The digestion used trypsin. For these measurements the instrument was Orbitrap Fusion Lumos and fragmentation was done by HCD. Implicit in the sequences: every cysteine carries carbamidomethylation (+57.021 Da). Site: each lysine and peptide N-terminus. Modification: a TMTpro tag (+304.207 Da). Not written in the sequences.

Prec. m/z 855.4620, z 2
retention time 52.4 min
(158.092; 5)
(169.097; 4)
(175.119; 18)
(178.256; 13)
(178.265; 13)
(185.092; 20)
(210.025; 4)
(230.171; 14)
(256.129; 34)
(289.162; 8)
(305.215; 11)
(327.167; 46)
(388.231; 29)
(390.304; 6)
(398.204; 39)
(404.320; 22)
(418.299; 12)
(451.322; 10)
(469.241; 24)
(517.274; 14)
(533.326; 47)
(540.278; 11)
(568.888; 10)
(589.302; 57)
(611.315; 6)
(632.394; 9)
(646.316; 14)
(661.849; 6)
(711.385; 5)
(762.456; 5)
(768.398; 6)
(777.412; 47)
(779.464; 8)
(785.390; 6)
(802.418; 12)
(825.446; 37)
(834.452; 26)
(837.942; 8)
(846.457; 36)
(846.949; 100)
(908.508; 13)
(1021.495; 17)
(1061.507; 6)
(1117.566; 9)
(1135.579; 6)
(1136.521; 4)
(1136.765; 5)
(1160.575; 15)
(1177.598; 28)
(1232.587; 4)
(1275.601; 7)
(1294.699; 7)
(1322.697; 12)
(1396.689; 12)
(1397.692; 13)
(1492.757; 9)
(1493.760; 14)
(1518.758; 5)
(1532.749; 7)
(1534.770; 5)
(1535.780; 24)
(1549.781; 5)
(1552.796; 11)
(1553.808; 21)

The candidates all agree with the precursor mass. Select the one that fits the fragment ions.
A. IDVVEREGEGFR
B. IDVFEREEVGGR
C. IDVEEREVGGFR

The answer is B. Tally of matched b and y ions: 8 for A, 16 for B and 8 for C.

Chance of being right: 99%
Fragment matches: 158.092 [y1-NH3], 175.119 [y1], 289.162 [y3], 305.215 [tag ion], 388.231 [y4], 390.304 [a1], 418.299 [b1], 517.274 [y5], 533.326 [b2], 589.302 [y10²⁺], 632.394 [b3], 646.316 [y6], 661.849 [b8²⁺], 711.385 [b9²⁺], 779.464 [b4], 785.390 [y7-NH3], 802.418 [y7], 846.457 [precursor-H2O²⁺], 846.949 [precursor-NH3²⁺], 908.508 [b5], 1061.507 [y9-NH3], 1160.575 [y10-NH3], 1177.598 [y10], 1275.601 [y11-NH3], 1294.699 [a8], 1322.697 [b8]